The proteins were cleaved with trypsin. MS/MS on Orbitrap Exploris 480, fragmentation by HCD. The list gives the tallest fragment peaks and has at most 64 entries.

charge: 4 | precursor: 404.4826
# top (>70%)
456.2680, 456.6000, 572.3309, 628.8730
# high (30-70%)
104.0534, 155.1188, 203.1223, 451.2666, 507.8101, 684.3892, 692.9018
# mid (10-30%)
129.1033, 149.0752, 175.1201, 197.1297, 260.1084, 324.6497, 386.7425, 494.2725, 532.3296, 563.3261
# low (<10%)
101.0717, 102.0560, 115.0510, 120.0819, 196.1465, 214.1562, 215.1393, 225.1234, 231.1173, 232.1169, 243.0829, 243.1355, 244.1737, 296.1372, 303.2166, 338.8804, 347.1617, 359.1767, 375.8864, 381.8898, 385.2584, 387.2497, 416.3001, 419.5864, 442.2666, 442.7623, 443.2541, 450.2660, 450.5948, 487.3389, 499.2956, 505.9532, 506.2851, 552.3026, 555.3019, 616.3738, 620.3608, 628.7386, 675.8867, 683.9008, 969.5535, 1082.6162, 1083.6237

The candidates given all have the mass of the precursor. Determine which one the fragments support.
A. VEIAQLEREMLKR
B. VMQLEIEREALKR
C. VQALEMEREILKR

B, peptide VMQLEIEREALKR.

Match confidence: firm
Marked peaks: 628.8730 = y10++, 572.3309 = y9++, 507.8101 = y8++, 104.0534 = immonium M, 692.9018 = y11++, 684.3892 = y11-NH3++, 451.2666 = y7++, 203.1223 = a2, 175.1201 = y1, 563.3261 = y9-H2O++, 260.1084 = internal MQ, 386.7425 = y6++, 102.0560 = immonium E, 683.9008 = y11-H2O++, 620.3608 = y10-NH3++, 101.0717 = immonium Q, 231.1173 = b2, 419.5864 = y10+++, 225.1234 = internal LE-H2O, 487.3389 = y4, 303.2166 = y2, 381.8898 = y9+++, 499.2956 = y8-NH3++, 506.2851 = y12+++ M+1, 416.3001 = y3, 505.9532 = y12+++, 244.1737 = y4++, 215.1393 = internal LE-CO, 243.1355 = internal LE, 359.1767 = b3, 442.2666 = y7-H2O++